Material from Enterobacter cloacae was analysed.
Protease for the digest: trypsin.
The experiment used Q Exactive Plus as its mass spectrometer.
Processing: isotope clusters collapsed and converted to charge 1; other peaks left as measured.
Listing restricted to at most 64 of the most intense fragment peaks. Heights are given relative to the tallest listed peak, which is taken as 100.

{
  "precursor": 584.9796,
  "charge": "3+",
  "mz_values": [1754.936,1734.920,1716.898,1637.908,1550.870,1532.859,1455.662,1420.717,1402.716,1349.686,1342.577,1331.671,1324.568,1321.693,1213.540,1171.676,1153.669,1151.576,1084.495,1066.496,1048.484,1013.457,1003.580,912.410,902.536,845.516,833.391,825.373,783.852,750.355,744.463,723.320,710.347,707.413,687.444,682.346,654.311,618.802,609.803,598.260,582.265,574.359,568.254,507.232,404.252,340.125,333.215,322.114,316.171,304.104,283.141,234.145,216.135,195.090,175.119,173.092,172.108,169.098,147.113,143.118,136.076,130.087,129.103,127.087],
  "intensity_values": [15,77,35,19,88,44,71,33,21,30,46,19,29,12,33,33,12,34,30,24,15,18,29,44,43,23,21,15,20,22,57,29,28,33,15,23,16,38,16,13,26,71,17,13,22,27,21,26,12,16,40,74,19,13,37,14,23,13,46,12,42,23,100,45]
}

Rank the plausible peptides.
DSHGGKPATGTGIGLAVSK (secure)

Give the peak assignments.
y1-H2O = 129.103 | y1-NH3 = 130.087 | y1 = 147.113 | PA internal = 169.098 | AT internal = 173.092 | HG internal = 195.090 | y2-H2O = 216.135 | y2 = 234.145 | b3-H2O = 322.114 | y3 = 333.215 | b3 = 340.125 | y4 = 404.252 | y6 = 574.359 | b6 = 582.265 | b14-H2O^2 = 609.803 | b14^2 = 618.802 | y7 = 687.444 | y16^2 = 707.413 | y8 = 744.463 | b8 = 750.355 | b9-H2O = 833.391 | y9 = 845.516 | y10 = 902.536 | y11 = 1003.580 | b12-H2O = 1048.484 | b12 = 1066.496 | y13-H2O = 1153.669 | y13 = 1171.676 | a15 = 1321.693 | b15-H2O = 1331.671 | b15 = 1349.686 | b16-H2O = 1402.716 | b16 = 1420.717 | y17-H2O = 1532.859 | y17 = 1550.870 | y18 = 1637.908